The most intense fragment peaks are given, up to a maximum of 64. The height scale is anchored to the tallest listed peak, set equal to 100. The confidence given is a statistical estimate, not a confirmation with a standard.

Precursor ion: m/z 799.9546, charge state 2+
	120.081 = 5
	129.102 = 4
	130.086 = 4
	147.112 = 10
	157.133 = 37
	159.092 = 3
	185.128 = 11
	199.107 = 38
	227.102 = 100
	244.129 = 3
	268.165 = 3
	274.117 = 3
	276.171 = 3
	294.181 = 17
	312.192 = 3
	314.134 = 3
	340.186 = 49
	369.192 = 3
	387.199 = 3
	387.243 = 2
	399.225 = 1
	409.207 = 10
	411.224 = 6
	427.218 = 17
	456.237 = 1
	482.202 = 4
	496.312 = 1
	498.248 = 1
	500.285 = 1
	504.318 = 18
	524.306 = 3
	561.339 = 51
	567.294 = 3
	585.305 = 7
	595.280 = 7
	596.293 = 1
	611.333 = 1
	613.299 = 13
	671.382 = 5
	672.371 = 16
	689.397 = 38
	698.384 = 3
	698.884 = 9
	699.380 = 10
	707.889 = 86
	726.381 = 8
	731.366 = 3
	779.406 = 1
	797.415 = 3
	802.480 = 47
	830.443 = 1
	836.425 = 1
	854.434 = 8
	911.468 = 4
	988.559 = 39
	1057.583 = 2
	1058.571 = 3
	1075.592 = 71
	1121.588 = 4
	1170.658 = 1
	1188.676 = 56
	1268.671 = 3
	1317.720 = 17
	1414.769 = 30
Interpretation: AIPELSWIQGPLFK
Confidence: 99%
Modified residues: none
Explained intensity: 91%
Cleavages seen: 11 of 13
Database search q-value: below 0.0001
From protein: Coatomer subunit gamma (NEZAVI_LOCUS12748, A0A9P0HLX3)
Measured neutral mass: 1597.895 Da
Residues whose order the peaks leave open: A1-I2, P11-L12
Fragment assignments:
| m/z | ion |
|---|---|
| 120.081 | immonium F |
| 129.102 | y1-H2O |
| 130.086 | y1-NH3 |
| 147.112 | y1 |
| 157.133 | a2 |
| 159.092 | immonium W |
| 185.128 | b2 |
| 199.107 | internal PE-CO |
| 227.102 | internal PE |
| 268.165 | internal GPL |
| 274.117 | internal SW |
| 276.171 | y2-H2O |
| 294.181 | y2 |
| 340.186 | internal IPE |
| 369.192 | internal LSW-H2O |
| 387.199 | internal LSW |
| 411.224 | b4 |
| 427.218 | internal PELS |
| 496.312 | a5 |
| 500.285 | internal LSWI |
| 504.318 | y4 |
| 524.306 | b5 |
| 561.339 | y5 |
| 611.333 | b6 |
| 613.299 | internal PELSW |
| 672.371 | y6-NH3 |
| 689.397 | y6 |
| 698.884 | y12-H2O++ |
| 699.380 | y12-NH3++ |
| 707.889 | y12++ |
| 726.381 | internal PELSWI |
| 779.406 | b7-H2O |
| 797.415 | b7 |
| 802.480 | y7 |
| 988.559 | y8 |
| 1057.583 | y9-H2O |
| 1058.571 | y9-NH3 |
| 1075.592 | y9 |
| 1170.658 | y10-H2O |
| 1188.676 | y10 |
| 1317.720 | y11 |
| 1414.769 | y12 |

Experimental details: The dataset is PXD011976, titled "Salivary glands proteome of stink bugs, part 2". Sampled organism(s): Nezara viridula. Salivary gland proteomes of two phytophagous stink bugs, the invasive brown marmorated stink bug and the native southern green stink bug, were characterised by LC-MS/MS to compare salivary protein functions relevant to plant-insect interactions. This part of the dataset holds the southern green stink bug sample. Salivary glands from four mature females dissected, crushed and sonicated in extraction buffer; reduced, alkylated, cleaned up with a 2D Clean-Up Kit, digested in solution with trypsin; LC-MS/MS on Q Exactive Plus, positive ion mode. Recorded for this sample: material: salivary glands; sex and stage: mature female; extract: soluble protein extract, trypsin digest. Proteolysis: trypsin. Mass spectrometer used: Q Exactive Plus.